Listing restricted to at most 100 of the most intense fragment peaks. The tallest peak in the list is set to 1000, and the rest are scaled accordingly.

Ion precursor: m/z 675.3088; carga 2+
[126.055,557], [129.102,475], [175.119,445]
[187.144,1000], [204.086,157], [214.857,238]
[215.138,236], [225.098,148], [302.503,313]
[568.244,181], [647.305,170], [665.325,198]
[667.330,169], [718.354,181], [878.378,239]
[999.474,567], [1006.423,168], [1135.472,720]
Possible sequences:
#1 TIEQC[Carbamidomethyl]ANDKDR - 99%
Mods: carbamidomethylation on C5; Error: -0.8 ppm; Share of listed intensity explained: 54%; Observed mass: 1348.603 Da
Matched peaks: y1 175.119, a2 187.144, b2 215.138, y9^2 568.244, y5 647.305, y6 718.354, y7 878.378, y8 1006.423, y9 1135.472

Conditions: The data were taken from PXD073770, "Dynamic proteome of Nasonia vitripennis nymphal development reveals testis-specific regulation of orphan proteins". The biological source of the sample is Nasonia vitripennis. The digest was prepared with trypsin. Spectra were acquired on Q Exactive HF.